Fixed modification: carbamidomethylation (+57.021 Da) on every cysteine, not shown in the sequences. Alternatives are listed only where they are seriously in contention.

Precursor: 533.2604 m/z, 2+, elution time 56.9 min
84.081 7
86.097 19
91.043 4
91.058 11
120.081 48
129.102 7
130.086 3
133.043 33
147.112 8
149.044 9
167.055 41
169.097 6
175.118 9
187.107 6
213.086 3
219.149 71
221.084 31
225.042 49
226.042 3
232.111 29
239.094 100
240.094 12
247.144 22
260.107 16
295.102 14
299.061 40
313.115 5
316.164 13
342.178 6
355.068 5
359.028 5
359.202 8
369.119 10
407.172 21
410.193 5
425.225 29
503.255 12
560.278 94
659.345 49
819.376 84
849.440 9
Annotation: y1 (175.118) | y3 (359.202) | y5 (503.255) | y6 (560.278) | y7 (659.345) | y8 (819.376) | y8(2+) (410.193) | b2 (247.144) | b3 (407.172) | y3-NH3 (342.178) | a2 (219.149) | int(VC-CO) (232.111) | int(VC) (260.107) | F immonium (120.081) | C(cam) immonium (133.043)
Possible sequences:
* FVCVGGSPSR (firm)
Mods: only the fixed ones
Chemical formula: C45H72N14O14S
Precursor error: -1.0 ppm
Share of listed intensity explained: 53%
Cleavages seen: 6 of 9
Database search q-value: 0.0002
Neutral mass: 1064.506 Da
Order not fixed by the main ion series: F1-V2, G6-S7, P8-S9

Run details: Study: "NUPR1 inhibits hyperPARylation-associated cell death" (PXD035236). Sample from Homo sapiens. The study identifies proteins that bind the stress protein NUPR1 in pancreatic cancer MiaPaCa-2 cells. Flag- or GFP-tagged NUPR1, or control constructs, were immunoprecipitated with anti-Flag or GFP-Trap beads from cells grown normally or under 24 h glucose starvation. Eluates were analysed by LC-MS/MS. Experimental condition: strain: MiaPaCa-2; material: cell lysate immunoprecipitate; treatment: control (complete DMEM); time: 24 h; extract: anti-GFP immunoprecipitation (GFP-Trap). The digest was prepared with trypsin. These are HCD spectra acquired on Q Exactive Plus.